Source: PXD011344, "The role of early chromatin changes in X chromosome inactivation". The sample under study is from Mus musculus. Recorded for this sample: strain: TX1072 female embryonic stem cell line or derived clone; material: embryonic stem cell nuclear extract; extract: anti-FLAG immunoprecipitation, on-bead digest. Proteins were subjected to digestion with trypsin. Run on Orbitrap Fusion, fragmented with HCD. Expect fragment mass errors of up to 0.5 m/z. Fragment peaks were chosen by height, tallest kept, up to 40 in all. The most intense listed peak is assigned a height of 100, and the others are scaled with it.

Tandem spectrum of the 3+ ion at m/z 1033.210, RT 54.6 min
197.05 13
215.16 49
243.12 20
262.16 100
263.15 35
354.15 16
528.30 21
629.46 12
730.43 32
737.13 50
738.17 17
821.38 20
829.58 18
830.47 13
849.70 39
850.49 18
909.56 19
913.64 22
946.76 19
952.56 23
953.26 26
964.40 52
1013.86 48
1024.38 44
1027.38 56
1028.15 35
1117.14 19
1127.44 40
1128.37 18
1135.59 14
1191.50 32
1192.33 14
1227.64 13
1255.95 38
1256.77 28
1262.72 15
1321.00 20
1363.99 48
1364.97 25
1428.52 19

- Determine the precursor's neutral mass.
  It comes to 3096.608 Da, via (m/z − 1.00728) × 3.

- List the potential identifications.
  EIESEEQNLVTKGPAPLGTFQVTTPQRK
Match probability: 0.99

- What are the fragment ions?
  a2+ 215.16, b2+ 243.12, b3-H2O+ 354.15, y4+ 528.30, y5+ 629.46, y6+ 730.43, y13++ 737.13, y15++ 821.38, y7+ 829.58, y16++ 849.70, b17-H2O++ or y25+++ 909.56, y17++ 913.64, b18++ or y26-H2O+++ 946.76, y26+++ 952.56, y18++ 964.40, y19++ 1013.86, prec-H2O+++ 1027.38, y21++ 1127.44, y22++ 1191.50, y23++ 1255.95, y11+ 1262.72, y25++ 1363.99, y26++ 1428.52